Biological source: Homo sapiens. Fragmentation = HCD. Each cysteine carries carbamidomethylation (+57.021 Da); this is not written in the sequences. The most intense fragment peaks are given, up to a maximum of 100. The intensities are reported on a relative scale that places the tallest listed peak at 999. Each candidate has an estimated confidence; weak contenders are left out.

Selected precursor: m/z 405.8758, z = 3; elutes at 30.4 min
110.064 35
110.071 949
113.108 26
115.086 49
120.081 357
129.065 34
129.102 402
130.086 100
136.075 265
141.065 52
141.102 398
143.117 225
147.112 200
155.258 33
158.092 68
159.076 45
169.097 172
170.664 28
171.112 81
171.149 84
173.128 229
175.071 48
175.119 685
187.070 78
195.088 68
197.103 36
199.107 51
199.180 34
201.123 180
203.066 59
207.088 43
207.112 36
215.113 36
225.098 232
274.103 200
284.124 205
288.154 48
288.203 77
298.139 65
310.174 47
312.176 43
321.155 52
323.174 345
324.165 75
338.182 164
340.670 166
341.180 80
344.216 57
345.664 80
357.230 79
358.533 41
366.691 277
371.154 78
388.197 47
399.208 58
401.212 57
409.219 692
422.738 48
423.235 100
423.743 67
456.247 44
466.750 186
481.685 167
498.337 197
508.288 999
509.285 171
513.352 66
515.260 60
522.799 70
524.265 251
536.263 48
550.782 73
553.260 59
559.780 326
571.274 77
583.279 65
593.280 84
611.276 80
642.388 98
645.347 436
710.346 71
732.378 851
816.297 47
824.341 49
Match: PADSISHVAYR
Confidence in the match: 0.99
Mods: none
Molecular formula: C53H82N16O17
Explained intensity: 71%
Measured neutral mass: 1214.606 Da
Fragment annotation: 110.07 -> immonium H | 136.08 -> immonium Y | 141.10 -> a2+ | 143.12 -> internal VA-CO | 158.09 -> y1-NH3+ | 159.08 -> internal AD-CO | 169.10 -> b2+ | 171.11 -> internal VA | 173.13 -> internal SI-CO | 175.07 -> internal DS-CO | 175.12 -> y1+ | 187.07 -> internal AD | 197.10 -> internal SH-CO | 201.12 -> internal SI | 203.07 -> internal DS | 207.09 -> internal SH-H2O | 225.10 -> internal SH | 274.10 -> internal ADS | 284.12 -> b3+ | 288.15 -> internal SIS | 321.16 -> y2-NH3+ | 323.17 -> y5++ | 324.17 -> internal SHV | 338.18 -> y2+ | 345.66 -> b7-H2O++ | 366.69 -> y6++ | 371.15 -> b4+ | 409.22 -> y3+ | 423.24 -> y7++ | 466.75 -> y8++ | 508.29 -> y4+ | 515.26 -> y9-H2O++ | 524.27 -> y9++ | 550.78 -> y10-H2O++ | 553.26 -> b6-H2O+ | 559.78 -> y10++ | 571.27 -> b6+ | 645.35 -> y5+ | 732.38 -> y6+